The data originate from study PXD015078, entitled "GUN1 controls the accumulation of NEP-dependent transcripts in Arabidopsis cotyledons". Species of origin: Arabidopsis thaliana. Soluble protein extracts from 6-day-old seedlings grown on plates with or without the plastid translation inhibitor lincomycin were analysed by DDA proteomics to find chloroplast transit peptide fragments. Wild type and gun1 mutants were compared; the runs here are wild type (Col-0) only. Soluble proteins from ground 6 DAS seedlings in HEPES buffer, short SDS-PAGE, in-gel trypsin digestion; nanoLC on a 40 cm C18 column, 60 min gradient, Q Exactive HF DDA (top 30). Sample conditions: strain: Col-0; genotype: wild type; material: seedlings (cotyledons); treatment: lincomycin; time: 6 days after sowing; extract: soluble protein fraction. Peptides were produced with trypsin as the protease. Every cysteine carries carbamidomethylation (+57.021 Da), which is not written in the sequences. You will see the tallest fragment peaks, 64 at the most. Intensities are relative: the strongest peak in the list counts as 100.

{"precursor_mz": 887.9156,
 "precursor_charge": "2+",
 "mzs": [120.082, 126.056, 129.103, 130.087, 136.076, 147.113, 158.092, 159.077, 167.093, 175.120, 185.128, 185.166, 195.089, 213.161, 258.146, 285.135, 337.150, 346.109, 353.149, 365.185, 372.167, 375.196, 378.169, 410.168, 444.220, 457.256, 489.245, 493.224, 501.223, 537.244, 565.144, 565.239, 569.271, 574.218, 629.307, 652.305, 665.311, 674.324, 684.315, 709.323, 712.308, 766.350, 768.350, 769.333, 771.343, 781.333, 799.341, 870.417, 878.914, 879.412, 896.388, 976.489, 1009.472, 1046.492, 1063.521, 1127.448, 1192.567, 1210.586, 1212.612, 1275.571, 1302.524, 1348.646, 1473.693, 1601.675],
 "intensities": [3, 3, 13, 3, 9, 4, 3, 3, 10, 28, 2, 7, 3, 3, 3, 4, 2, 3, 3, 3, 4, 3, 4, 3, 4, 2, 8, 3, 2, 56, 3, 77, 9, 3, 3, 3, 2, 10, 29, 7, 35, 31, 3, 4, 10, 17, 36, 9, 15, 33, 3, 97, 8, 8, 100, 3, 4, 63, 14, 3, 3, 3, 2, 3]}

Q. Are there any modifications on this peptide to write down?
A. Yes. Reportable: cyclisation to pyroglutamate on the N-terminus.

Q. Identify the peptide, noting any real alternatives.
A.
1) (pyro)-QTGTGHFSPIGGYNAER (prob. 99%)

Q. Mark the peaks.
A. 120.082 -> immonium F | 136.076 -> immonium Y | 158.092 -> y1-NH3 | 159.077 -> int. TG | 167.093 -> int. GH-CO | 175.120 -> y1 | 195.089 -> int. GH | 285.135 -> int. HF | 353.149 -> b4-H2O | 372.167 -> int. HFS | 375.196 -> y3 | 410.168 -> b5-H2O | 489.245 -> y4 | 537.244 -> a6 | 565.239 -> b6 | 652.305 -> y5 | 665.311 -> y12-H2O(2+) | 674.324 -> y12(2+) | 684.315 -> a7 | 709.323 -> y6 | 712.308 -> b7 | 766.350 -> y7 | 771.343 -> a8 | 781.333 -> b8-H2O | 799.341 -> b8 | 878.914 -> parent-H2O(2+) | 879.412 -> parent-NH3(2+) | 896.388 -> b9 | 976.489 -> y9 | 1009.472 -> b10 | 1046.492 -> y10-NH3 | 1063.521 -> y10 | 1192.567 -> y11-H2O | 1210.586 -> y11

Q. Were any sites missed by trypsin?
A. None present.